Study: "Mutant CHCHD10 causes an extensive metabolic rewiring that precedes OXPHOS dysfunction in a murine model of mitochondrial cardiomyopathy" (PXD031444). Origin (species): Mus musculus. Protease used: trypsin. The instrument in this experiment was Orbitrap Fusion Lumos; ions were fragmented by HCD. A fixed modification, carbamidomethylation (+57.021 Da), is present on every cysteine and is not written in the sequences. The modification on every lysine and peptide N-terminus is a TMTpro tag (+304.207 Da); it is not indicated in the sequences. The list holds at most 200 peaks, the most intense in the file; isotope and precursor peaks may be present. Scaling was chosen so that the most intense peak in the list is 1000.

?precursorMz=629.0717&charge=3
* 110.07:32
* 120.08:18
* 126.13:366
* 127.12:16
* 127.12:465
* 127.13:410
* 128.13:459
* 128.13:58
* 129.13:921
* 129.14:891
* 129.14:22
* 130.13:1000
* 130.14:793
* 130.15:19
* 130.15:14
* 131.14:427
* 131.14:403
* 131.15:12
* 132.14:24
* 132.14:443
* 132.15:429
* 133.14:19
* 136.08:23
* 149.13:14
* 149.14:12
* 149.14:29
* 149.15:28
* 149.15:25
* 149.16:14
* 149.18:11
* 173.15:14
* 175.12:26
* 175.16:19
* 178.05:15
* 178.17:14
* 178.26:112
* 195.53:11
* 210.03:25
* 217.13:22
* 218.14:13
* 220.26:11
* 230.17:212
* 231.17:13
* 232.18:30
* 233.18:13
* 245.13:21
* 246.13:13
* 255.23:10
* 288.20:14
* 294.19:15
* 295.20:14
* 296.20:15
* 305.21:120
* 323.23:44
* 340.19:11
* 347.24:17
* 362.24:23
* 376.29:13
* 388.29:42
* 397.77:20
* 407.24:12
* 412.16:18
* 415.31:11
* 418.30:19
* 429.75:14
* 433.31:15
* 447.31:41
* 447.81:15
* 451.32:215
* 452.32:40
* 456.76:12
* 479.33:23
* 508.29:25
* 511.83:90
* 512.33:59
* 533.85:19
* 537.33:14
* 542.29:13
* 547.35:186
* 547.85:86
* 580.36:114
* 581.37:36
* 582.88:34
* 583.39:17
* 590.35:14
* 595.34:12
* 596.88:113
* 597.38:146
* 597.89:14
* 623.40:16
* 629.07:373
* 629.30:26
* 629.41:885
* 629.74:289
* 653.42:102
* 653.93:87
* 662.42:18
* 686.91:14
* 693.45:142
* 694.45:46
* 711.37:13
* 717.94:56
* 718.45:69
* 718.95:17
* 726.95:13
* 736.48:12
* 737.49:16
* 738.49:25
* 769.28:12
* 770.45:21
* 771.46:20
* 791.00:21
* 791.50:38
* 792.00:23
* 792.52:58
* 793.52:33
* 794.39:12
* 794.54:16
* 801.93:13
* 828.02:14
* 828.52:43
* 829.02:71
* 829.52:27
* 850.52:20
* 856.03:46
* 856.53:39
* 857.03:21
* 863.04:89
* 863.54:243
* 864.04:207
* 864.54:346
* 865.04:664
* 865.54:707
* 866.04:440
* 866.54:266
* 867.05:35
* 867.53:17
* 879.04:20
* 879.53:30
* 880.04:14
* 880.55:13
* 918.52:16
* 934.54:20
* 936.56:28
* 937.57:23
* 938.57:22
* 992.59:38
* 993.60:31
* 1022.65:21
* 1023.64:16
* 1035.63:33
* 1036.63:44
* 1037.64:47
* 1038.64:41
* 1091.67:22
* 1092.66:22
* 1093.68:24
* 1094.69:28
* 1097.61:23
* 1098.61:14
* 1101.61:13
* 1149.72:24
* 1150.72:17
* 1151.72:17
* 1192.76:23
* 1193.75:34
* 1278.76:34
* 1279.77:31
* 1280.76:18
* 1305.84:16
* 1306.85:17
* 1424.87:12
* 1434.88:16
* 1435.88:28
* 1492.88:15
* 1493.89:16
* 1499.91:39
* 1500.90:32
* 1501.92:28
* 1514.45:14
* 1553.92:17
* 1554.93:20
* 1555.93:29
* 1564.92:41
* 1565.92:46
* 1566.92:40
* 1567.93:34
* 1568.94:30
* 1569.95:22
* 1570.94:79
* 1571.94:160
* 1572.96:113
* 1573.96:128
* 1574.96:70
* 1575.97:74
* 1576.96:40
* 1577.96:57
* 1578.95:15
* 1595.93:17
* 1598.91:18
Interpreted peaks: y1 (451.32) | y2 (580.36) | y3 (693.45) | y4 (792.52) | y6 (992.59) | y7 (1091.67) | b1 (362.24) | b2 (794.54) | b2^2 (397.77) | b3^2 (447.31) | b4 (1022.65) | b4^2 (511.83) | b5 (1093.68) | b5^2 (547.35) | b6 (1192.76) | b6^2 (596.88) | b7 (1305.84) | b7^2 (653.42) | b8 (1434.88) | b8^2 (717.94) | y1-H2O (433.31) | y7-H2O^2 (537.33) | parent-NH3^3 (623.40) | parent^3 (629.07) | intact tag (305.21) | reporter (126.13) | reporter (127.12) | reporter (127.12) | reporter (127.13) | reporter (128.13) | reporter (128.13) | reporter (129.13) | reporter (129.14) | reporter (129.14) | reporter (130.13) | reporter (130.14) | reporter (130.15) | reporter (131.14) | reporter (131.14) | reporter (131.15) | reporter (132.14) | reporter (132.14) | reporter (132.15) | reporter (133.14) | b3^2 M+1 (447.81) | y1 M+1 (452.32) | b4^2 M+1 (512.33) | b5^2 M+1 (547.85) | y2 M+1 (581.37) | b6^2 M+1 (597.38) | b6^2 M+2 (597.89) | b7^2 M+1 (653.93) | y3 M+1 (694.45) | b8^2 M+1 (718.45) | b8^2 M+2 (718.95) | y4 M+1 (793.52) | y6 M+1 (993.60) | y7 M+1 (1092.66) | b5 M+1 (1094.69) | b7 M+1 (1306.85)
ID: GKVEAVLEK (prob. 99%)
Mods: only the fixed ones
Monoisotopic mass: 1884.1866 Da
Backbone bonds with an ion: 8 of 8
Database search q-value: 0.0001
Protein: Bifunctional polynucleotide phosphatase/kinase (Pnkp, Q9JLV6)
Location: 233-241
Organism: Mus musculus
Neutral mass: 1884.193 Da